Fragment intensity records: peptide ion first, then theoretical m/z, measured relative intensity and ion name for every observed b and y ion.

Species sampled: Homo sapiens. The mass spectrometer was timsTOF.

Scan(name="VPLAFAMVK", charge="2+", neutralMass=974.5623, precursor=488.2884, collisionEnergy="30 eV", ions=[(310.213, 100.0, "b3+"), (377.222, 79.1, "y3+"), (448.259, 73.3, "y4+"), (528.318, 87.6, "b5+"), (595.327, 28.6, "y5+"), (599.355, 30.5, "b6+"), (666.364, 92.4, "y6+"), (779.448, 42.8, "y7+"), (876.501, 20.9, "y8+")])

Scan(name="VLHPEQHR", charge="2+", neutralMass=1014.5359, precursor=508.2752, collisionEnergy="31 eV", ions=[(312.178, 15.6, "y2+"), (350.219, 50.2, "b3+"), (440.236, 20.4, "y3+"), (569.279, 6.9, "y4+"), (666.332, 100.0, "y5+"), (704.373, 10.2, "b6+"), (803.391, 8.7, "y6+"), (841.432, 4.0, "b7+"), (916.475, 8.5, "y7+")])

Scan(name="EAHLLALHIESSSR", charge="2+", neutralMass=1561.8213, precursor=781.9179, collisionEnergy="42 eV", ions=[(338.146, 32.1, "b3+"), (349.183, 67.9, "y3+"), (436.215, 83.9, "y4+"), (451.230, 100.0, "b4+"), (564.314, 70.1, "b5+"), (565.258, 13.1, "y5+"), (635.351, 35.0, "b6+"), (678.342, 75.9, "y6+"), (748.435, 86.9, "b7+"), (815.401, 60.6, "y7+"), (885.494, 35.8, "b8+"), (928.485, 83.2, "y8+"), (999.522, 27.7, "y9+"), (1112.606, 20.4, "y10+"), (1225.690, 16.8, "y11+")])

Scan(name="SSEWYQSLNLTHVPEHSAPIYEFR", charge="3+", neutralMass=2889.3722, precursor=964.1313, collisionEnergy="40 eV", ions=[(451.230, 42.5, "y3+"), (490.193, 35.9, "b4+"), (653.257, 45.8, "b5+"), (673.330, 66.0, "y11++"), (722.865, 52.9, "y12++"), (781.315, 32.0, "b6+"), (791.394, 51.6, "y13++"), (824.430, 56.9, "y6+"), (841.918, 42.5, "y14++"), (868.347, 47.1, "b7+"), (895.467, 5.9, "y7+"), (898.460, 44.4, "y15++"), (955.481, 69.9, "y16++"), (981.431, 17.7, "b8+"), (982.499, 28.1, "y8+"), (1012.023, 30.1, "y17++"), (1033.982, 47.1, "b18++"), (1055.539, 37.3, "y18++"), (1119.558, 100.0, "y9+"), (1119.569, 77.8, "y19++"), (1201.100, 30.1, "y20++"), (1545.733, 27.4, "b13+")])

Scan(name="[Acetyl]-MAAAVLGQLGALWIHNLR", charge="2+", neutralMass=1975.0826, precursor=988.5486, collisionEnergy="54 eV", ions=[(486.238, 38.2, "b5+"), (599.322, 100.0, "b6+"), (652.389, 37.1, "y5+"), (656.344, 20.6, "b7+"), (784.402, 54.7, "b8+"), (1025.545, 40.0, "b11+"), (1138.629, 38.8, "b12+")])

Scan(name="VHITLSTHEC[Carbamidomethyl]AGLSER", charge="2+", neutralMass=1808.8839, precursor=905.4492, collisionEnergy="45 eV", ions=[(237.135, 53.4, "b2+"), (304.162, 93.2, "y2+"), (350.219, 100.0, "b3+"), (451.266, 92.2, "b4+"), (561.299, 51.5, "y5+"), (632.336, 18.4, "y6+"), (651.382, 43.7, "b6+"), (792.367, 73.8, "y7+"), (921.409, 49.5, "y8+"), (1058.468, 20.4, "y9+"), (1359.632, 29.1, "y12+"), (1460.680, 32.0, "y13+")])

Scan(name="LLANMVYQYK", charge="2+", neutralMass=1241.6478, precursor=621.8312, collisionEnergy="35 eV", ions=[(227.175, 27.1, "b2+"), (298.213, 35.1, "b3+"), (310.176, 25.9, "y2+"), (412.255, 4.0, "b4+"), (438.235, 63.7, "y3+"), (543.296, 27.9, "b5+"), (601.298, 100.0, "y4+"), (642.364, 16.3, "b6+"), (700.366, 76.9, "y5+"), (831.407, 51.8, "y6+"), (945.450, 78.1, "y7+"), (1016.487, 89.6, "y8+"), (1129.571, 37.8, "y9+")])

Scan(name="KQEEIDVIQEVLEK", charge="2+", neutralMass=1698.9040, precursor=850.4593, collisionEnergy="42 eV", ions=[(257.161, 45.7, "b2+"), (386.203, 32.4, "b3+"), (389.239, 48.3, "y3+"), (488.308, 33.1, "y4+"), (515.246, 34.4, "b4+"), (617.350, 25.2, "y5+"), (628.330, 14.6, "b5+"), (743.357, 41.7, "b6+"), (745.409, 67.5, "y6+"), (842.425, 57.6, "b7+"), (858.493, 30.5, "y7+"), (955.509, 31.1, "b8+"), (957.562, 47.7, "y8+"), (1072.589, 100.0, "y9+"), (1083.568, 13.9, "b9+"), (1185.672, 16.6, "y10+"), (1314.715, 29.2, "y11+"), (1553.806, 34.4, "b13+")])

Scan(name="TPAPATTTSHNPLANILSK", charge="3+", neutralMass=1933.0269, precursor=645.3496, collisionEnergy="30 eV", ions=[(199.108, 46.3, "b2+"), (270.145, 61.2, "b3+"), (347.229, 46.3, "y3+"), (428.269, 64.2, "y8++"), (438.235, 31.3, "b5+"), (460.313, 58.2, "y4+"), (483.238, 72.4, "b10++"), (485.290, 93.3, "y9++"), (539.282, 52.2, "b6+"), (540.259, 49.2, "b11++"), (588.786, 76.1, "b12++"), (645.328, 68.7, "b13++"), (645.393, 6.7, "y6+"), (647.859, 53.0, "y12++"), (737.868, 53.0, "b15++"), (748.907, 100.0, "y14++"), (784.426, 91.1, "y15++"), (794.410, 59.7, "b16++"), (828.410, 50.7, "b9+"), (832.952, 91.1, "y16++"), (855.530, 48.5, "y8+"), (868.471, 61.2, "y17++"), (916.997, 38.8, "y18++"), (969.573, 85.8, "y9+"), (1079.512, 54.5, "b11+"), (1106.632, 52.2, "y10+"), (1294.711, 22.4, "y12+")])

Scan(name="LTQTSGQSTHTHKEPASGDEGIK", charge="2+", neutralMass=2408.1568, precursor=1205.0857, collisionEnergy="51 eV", ions=[(446.261, 67.9, "y4+"), (561.288, 100.0, "y5+"), (618.309, 45.3, "y6+"), (873.431, 33.0, "y9+"), (1130.569, 8.5, "y11+"), (1142.544, 68.8, "b11+"), (1368.675, 54.7, "y13+"), (1505.734, 29.2, "y14+")])

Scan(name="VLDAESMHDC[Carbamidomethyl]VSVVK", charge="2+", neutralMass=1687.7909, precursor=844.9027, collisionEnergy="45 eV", ions=[(213.160, 97.0, "b2+"), (246.181, 96.0, "y2+"), (328.187, 100.0, "b3+"), (432.282, 76.2, "y4+"), (528.266, 36.6, "b5+"), (615.298, 32.7, "b6+"), (691.381, 47.5, "y6+"), (806.408, 24.8, "y7+"), (883.398, 42.6, "b8+"), (943.467, 73.3, "y8+"), (998.425, 50.5, "b9+"), (1161.539, 72.3, "y10+"), (1257.524, 40.6, "b11+"), (1344.556, 22.8, "b12+"), (1361.619, 47.5, "y12+"), (1476.646, 56.4, "y13+")])

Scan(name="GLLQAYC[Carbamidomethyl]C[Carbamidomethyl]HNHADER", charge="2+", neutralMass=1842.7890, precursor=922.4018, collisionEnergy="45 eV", ions=[(419.188, 78.7, "y3+"), (483.293, 85.3, "b5+"), (627.284, 50.8, "y5+"), (741.327, 100.0, "y6+"), (878.386, 57.4, "y7+"), (1038.417, 52.4, "y8+"), (1198.448, 36.1, "y9+")])